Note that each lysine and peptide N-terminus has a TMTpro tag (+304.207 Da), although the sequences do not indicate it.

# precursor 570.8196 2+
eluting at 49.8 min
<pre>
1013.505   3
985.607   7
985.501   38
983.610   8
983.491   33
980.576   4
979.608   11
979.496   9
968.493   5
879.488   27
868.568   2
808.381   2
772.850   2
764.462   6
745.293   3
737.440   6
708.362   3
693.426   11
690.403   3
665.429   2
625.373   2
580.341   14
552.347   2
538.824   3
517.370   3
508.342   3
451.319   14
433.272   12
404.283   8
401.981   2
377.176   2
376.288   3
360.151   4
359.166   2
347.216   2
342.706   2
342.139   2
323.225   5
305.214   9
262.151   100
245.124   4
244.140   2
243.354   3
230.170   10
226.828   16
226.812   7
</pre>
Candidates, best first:
1. QFLADSR, 95%
Mass error: -1.2 ppm
Cleavages seen: 5 of 6
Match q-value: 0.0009
Neutral mass: 1139.625 Da
Peaks accounted for:
mz,ion
244.140,y2-H2O
245.124,y2-NH3
262.151,y2
305.214,tag ion
359.166,y3-H2O
360.151,y3-NH3
377.176,y3
433.272,b1
552.347,a2
580.341,b2
665.429,a3
693.426,b3
708.362,y6
764.462,b4
879.488,b5

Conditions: The proteins underwent trypsin digestion. Which instrument? Orbitrap Fusion Lumos.